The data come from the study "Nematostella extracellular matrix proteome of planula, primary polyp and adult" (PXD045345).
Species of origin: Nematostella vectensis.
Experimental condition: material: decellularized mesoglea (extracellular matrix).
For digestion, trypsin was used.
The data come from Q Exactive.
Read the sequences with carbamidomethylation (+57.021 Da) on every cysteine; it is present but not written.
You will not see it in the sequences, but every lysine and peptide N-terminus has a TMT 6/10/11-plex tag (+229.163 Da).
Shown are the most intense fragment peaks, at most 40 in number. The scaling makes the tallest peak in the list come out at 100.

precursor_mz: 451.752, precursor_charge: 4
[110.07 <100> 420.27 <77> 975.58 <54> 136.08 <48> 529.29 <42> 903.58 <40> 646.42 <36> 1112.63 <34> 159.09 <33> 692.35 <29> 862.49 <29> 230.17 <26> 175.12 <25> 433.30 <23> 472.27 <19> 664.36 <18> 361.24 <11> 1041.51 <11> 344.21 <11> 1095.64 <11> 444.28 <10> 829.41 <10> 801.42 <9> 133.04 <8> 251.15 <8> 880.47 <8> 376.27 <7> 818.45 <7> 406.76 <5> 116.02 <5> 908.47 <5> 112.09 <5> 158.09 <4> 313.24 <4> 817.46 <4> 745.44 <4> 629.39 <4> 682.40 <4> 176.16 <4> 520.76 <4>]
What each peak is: immonium H at 110.07 | immonium R-NH3 at 112.09 | immonium Y at 136.08 | y1-NH3 at 158.09 | y1 at 175.12 | tag ion at 230.17 | internal-HL at 251.15 | b1 at 344.21 | a2 at 444.28 | b2 at 472.27 | b3 at 529.29 | y3-NH3 at 629.39 | y3 at 646.42 | a4 at 664.36 | b4 at 692.35 | a5 at 801.42 | b5 at 829.41 | y5 at 862.49 | y6 at 975.58 | y7 at 1112.63
Best hit: NQGYHLTDNKR
Match confidence: secure, 99%
Chemical formula: C72[13C]8H128N22[15N]2O23
Calculated monoisotopic mass: 1802.9793 Da
Intensity explained: 65%
Precursor neutral mass: 1802.979 Da
Specificity: one end was not made by the enzyme